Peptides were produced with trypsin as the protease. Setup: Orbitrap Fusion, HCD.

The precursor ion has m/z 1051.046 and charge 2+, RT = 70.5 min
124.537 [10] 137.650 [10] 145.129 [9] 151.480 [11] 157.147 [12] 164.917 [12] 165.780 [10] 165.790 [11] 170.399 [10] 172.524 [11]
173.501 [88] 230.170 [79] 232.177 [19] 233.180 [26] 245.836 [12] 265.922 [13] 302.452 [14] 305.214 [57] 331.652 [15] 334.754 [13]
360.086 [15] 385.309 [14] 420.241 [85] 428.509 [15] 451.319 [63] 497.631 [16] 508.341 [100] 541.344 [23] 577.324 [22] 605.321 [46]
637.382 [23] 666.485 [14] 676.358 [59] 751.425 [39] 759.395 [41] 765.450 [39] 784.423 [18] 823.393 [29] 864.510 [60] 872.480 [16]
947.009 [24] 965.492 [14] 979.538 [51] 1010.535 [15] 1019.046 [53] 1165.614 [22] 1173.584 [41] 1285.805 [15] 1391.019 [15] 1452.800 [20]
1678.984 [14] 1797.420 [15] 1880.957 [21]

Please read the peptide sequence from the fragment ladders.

Taking the precursor at m/z 1051.046 with its charge of 2+, we get a neutral mass of 2100.077 Da.

Series: y; read from: C-terminus; start: water plus a proton (19.018):
y1 451.319: +432.301 = K(+304.21)
y2 508.341: +57.022 = G
y3 637.382: +129.041 = E
y4 751.425: +114.043 = N
y5 864.510: +113.085 = L/I
y6 979.538: +115.028 = D
y7 1165.614: +186.076 = W
From the last y ion to the intact peptide (MH+): 935.47 = residues left unassigned

Stepping through the b ions from the N-terminus, beginning from a proton (1.007):
b1 420.241: +419.234 = D with the terminal +304.21
b3 605.321: +185.080 = perhaps A + N, or G + Q (order unknown)
b4 676.358: +71.037 = A
b5 823.393: +147.035 = M(+15.99)

Joining the ladders at b 823.393 and y 1165.614: 113.09 = L/I

What the steps support is (tmtpro)-D[gap 185.080]AM(ox)LWDLNEGK(tmtpro); they leave the rest open. Any L could be I.

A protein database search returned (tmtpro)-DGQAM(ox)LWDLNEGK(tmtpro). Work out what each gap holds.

GQ weighs 185.080, for the gap of 185.080.
Its calculated mass is 2100.081 Da, and the precursor gives 2100.077.

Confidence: 0.99
Explained peaks:
305.214 → whole tag
420.241 → b1+
451.319 → y1+
508.341 → y2+
577.324 → a3+
605.321 → b3+
637.382 → y3+
676.358 → b4+
751.425 → y4+
759.395 → b5-CH4SO+
823.393 → b5+
864.510 → y5+
872.480 → b6-CH4SO+
979.538 → y6+
1019.046 → parent-CH4SO++
1165.614 → y7+
1173.584 → b8-CH4SO+